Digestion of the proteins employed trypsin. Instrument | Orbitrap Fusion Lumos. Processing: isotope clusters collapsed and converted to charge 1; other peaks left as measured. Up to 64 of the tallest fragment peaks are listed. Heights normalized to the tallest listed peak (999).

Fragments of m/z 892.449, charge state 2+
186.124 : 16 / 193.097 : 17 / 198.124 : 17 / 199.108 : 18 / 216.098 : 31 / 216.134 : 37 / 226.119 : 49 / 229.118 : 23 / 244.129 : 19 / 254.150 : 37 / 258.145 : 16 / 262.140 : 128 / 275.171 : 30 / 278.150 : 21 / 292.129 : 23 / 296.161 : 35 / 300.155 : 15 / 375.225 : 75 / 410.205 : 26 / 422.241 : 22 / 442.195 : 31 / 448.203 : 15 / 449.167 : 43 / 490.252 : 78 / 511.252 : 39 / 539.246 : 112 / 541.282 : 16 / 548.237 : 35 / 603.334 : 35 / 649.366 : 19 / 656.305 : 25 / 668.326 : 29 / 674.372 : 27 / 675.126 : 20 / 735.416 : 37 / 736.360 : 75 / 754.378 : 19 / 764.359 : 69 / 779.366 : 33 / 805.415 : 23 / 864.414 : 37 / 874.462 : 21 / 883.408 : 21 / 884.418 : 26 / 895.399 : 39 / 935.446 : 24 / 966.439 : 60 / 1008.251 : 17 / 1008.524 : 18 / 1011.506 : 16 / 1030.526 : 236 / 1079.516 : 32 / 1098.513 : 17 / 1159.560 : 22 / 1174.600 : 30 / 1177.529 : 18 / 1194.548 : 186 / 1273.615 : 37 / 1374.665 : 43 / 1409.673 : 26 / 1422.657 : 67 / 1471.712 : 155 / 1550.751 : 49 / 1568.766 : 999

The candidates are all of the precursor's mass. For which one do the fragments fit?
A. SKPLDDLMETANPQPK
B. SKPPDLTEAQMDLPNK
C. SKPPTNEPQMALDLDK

C
Count of matched b and y ions: 4 for A, 5 for B and 16 for C.

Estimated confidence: 99%
What each peak is: y2 = 262.14; y3 = 375.23; y4 = 490.25; y5 = 603.33; y6 = 674.37; y7 = 805.42; y9 = 1030.53; y10 = 1159.56; y11 = 1273.62; y12 = 1374.67; y13 = 1471.71; y13++ = 736.36; y14 = 1568.77; b2 = 216.13; b7 = 754.38; b13 = 1409.67; y2-H2O = 244.13; y14-H2O = 1550.75; b2-H2O = 198.12; b2-NH3 = 199.11; b3-NH3 = 296.16; int(TN) = 216.10; int(PQ) = 226.12; int(LD) = 229.12; int(ALD) = 300.16; int(PPTN) = 410.21; int(PTNE) = 442.20; int(PPTNE) = 539.25; int(PQMAL) = 541.28; int(PQMALD) = 656.31